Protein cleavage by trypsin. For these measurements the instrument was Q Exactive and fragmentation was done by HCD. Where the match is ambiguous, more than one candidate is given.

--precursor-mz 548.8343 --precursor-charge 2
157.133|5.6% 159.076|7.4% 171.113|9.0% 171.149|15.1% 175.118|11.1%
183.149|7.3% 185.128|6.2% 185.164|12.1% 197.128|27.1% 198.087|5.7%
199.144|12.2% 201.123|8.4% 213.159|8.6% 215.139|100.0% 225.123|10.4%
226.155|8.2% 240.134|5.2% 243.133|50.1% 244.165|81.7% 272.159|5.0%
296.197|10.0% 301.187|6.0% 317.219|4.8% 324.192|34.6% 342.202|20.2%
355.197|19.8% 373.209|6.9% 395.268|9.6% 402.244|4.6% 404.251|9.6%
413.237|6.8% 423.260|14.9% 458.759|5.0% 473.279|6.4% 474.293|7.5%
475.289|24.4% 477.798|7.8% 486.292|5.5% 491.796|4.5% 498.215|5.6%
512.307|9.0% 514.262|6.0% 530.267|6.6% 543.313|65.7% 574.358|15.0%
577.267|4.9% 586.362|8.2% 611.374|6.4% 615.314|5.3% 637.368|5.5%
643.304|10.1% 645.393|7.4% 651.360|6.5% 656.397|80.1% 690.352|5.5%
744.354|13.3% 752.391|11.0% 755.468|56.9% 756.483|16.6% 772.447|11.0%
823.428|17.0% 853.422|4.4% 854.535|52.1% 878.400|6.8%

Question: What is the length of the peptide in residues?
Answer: Residues: 10.

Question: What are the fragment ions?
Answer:
ion	m/z
internal LG	171.113
internal VV-CO	171.149
internal IV-CO	185.164
internal VV	199.144
internal IV	213.159
a(2)	215.139
b(2)-H2O	225.123
y(2)-H2O	226.155
b(2)	243.133
y(2)	244.165
y(5)++	272.159
b(3)-H2O	324.192
b(3)	342.202
y(3)-H2O	355.197
y(3)	373.209
internal LGLE	413.237
b(4)-H2O	423.260
y(4)	486.292
y(5)	543.313
b(6)	611.374
y(6)	656.397
y(7)	755.468
y(8)	854.535

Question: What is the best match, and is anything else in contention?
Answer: EIVVLGLEPK [firm, 99%]

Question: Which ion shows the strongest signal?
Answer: m/z 215.139 is a(2): the first 2 residues (EI), charge 1+, minus CO.

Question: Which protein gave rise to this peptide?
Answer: HupD hydrogenase related function (hupD, O66898), residues 111 to 120.